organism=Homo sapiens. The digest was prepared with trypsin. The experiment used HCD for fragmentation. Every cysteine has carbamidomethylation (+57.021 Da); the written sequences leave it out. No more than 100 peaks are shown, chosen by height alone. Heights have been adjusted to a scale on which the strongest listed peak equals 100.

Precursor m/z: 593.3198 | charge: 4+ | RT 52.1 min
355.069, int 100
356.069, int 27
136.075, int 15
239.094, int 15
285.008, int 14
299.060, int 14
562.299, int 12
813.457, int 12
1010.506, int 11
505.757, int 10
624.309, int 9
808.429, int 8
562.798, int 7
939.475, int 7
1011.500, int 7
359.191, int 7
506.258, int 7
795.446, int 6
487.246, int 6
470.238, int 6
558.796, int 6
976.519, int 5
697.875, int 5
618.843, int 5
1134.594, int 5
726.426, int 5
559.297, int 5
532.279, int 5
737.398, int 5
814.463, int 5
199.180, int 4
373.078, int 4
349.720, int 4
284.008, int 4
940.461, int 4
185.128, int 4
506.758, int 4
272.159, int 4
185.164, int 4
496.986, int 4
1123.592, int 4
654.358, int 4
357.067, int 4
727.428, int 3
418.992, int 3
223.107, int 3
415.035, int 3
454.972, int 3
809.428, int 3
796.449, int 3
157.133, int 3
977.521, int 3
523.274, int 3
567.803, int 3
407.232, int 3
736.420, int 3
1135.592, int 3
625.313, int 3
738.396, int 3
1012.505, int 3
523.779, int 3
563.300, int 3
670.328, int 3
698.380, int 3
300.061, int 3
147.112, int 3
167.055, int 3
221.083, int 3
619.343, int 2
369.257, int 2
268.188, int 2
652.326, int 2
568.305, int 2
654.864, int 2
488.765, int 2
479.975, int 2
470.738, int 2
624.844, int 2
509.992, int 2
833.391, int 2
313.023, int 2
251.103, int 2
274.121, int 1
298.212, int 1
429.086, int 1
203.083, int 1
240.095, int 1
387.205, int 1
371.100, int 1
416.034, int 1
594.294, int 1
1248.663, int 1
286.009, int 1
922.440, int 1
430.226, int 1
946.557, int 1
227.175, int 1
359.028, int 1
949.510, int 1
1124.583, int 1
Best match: LVRPPYSYSALIAMAIHGAPDK - 99%
Formula: C109H172N28O29S
Theoretical neutral mass: 2369.2566 Da
Intensity explained: 52%
Cleavages seen: 16 of 21
Protein match: Forkhead box protein I1 (FOXI1, Q12951)
Protein's organism: Homo sapiens
Precursor neutral mass: 2369.250 Da
Residues whose order the peaks leave open: L1-R3, P4-Y6, P20-D21
Assignments:
mz,ion
136.075,imm Y
147.112,y1+
157.133,AL-CO internal
185.128,AL internal
185.164,a2+
199.180,LI-CO internal
203.083,AM internal
223.107,YS-CO internal
227.175,LI internal
251.103,YS internal
272.159,SAL internal
274.121,AMA internal
298.212,ALI internal
359.191,y3+
369.257,b3+
387.205,IAMA internal
407.232,b7++
430.226,y4+
470.238,y9++
470.738,y9++ 13C
487.246,y5+
488.765,b8++
505.757,y10++
506.258,y10++ 13C
506.758,y10++ 13C2
523.274,b9-H2O++
523.779,b9-H2O++ 13C
532.279,b9++
558.796,b10-H2O++
559.297,b10-H2O++ 13C
562.299,y11++
562.798,y11++ 13C
563.300,y11++ 13C2
567.803,b10++
568.305,b10++ 13C
618.843,y12++
619.343,y12++ 13C
624.309,y6+
625.313,y6+ 13C
654.358,y13++
654.864,y13++ 13C
697.875,y14++
698.380,y14++ 13C
726.426,b6+
727.428,b6+ 13C
737.398,y7+
738.396,y7+ 13C
795.446,b7-H2O+
796.449,b7-H2O+ 13C
808.429,y8+
809.428,y8+ 13C
813.457,b7+
814.463,b7+ 13C
922.440,y9-NH3+
939.475,y9+
976.519,b8+
977.521,b8+ 13C
1010.506,y10+
1123.592,y11+
1134.594,b10+
1135.592,b10+ 13C